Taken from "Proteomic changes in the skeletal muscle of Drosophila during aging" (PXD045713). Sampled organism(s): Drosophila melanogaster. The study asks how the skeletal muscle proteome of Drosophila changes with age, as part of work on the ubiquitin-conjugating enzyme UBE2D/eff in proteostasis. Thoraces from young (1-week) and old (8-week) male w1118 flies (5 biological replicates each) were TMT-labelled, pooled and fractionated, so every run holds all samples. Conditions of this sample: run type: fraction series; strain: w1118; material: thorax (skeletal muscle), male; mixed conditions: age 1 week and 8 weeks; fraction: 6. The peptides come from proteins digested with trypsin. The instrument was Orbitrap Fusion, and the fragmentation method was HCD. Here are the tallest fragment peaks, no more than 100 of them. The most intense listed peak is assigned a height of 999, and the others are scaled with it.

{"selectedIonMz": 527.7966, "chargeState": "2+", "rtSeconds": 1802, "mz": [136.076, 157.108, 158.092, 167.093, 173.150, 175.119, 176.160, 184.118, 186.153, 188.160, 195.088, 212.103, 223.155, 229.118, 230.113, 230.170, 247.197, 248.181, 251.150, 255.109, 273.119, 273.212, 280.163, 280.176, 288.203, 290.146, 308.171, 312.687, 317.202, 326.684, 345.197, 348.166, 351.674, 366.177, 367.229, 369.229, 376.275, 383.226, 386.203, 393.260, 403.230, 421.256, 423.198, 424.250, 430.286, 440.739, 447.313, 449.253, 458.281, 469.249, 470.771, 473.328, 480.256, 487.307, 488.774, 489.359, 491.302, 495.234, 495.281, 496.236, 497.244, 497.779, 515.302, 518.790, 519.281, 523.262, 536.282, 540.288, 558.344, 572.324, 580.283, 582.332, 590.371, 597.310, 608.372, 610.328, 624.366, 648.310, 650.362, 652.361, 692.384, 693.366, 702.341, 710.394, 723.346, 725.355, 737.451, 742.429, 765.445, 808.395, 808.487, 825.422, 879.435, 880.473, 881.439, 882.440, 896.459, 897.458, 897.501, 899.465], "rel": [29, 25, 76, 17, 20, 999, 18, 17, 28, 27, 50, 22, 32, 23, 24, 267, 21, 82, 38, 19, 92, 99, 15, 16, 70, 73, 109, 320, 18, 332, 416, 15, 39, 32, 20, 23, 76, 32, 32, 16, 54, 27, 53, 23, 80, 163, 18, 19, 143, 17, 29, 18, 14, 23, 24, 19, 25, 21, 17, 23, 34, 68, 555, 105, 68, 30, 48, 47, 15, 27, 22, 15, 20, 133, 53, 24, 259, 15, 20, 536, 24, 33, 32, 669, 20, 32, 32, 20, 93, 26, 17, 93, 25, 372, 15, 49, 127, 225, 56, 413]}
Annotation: 157.108 = y1-H2O, 158.092 = y1-NH3, 167.093 = int GH-CO, 175.119 = y1, 195.088 = int GH, 223.155 = int HI-CO, 229.118 = int ID, 230.170 = cleaved tag, 251.150 = int HI, 273.119 = y2-NH3, 290.146 = y2, 308.171 = int LGH, 317.202 = a1, 326.684 = b4^2+, 345.197 = b1, 366.177 = int HID, 383.226 = b5^2+, 386.203 = y3-NH3, 403.230 = y3, 421.256 = int LGHI, 423.198 = int GHID, 430.286 = a2, 440.739 = b6^2+, 458.281 = b2, 487.307 = a3, 515.302 = b3, 518.790 = p-H2O^2+, 519.281 = p-NH3^2+, 523.262 = y4-NH3, 540.288 = y4, 580.283 = y5-NH3, 597.310 = y5, 624.366 = a4, 652.361 = b4, 692.384 = y6-H2O, 693.366 = y6-NH3, 710.394 = y6, 737.451 = a5, 765.445 = b5, 880.473 = b6
Proposed peptide: [TMT6plex]-DLGHIDR
Confidence: secure
Mods: a TMT 6/10/11-plex tag on the N-terminus
Calculated monoisotopic mass: 1053.5770 Da
Precursor mass error: +1.6 ppm
Share of listed intensity explained: 69%
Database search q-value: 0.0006
Measured neutral mass: 1053.579 Da
Order not fixed by the main ion series: none